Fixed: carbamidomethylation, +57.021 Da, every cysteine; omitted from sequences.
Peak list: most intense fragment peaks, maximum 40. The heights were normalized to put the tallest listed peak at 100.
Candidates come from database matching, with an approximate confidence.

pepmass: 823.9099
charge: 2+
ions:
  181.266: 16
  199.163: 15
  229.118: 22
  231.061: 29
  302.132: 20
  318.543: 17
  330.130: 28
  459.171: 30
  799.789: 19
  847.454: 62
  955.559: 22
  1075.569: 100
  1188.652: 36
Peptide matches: {"DDVELDLSGDLTNLK": "probable"}
Mods: none
Chemical formula: C69H115N17O29
Calculated monoisotopic mass: 1645.8047 Da
Share of listed intensity explained: 79%
Backbone bonds with an ion: 5 of 14
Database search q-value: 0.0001
Protein match: Rho GDP-dissociation inhibitor 3 (LOC113492206, A0A7E5VAQ9)
Residues: 83-97
Protein's organism: Trichoplusia ni
Observed mass: 1645.805 Da
Peaks accounted for:
229.118 → int. VE
231.061 → b2
302.132 → a3
330.130 → b3
459.171 → b4
847.454 → y8
1075.569 → y10
1188.652 → y11

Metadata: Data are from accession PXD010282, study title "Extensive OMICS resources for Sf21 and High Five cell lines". Organisms in this study: Spodoptera frugiperda and Trichoplusia ni. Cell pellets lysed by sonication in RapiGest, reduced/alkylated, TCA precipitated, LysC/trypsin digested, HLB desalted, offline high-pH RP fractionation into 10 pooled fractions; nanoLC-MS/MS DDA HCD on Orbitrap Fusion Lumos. Recorded for this sample: strain: High Five; material: cells; extract: tryptic peptides, high pH reversed-phase prefractionated; method: MaxQuant Andromeda peak list, HCD FTMS. Proteins were proteolysed with trypsin. Note that fragments of known charge are reported as if singly charged.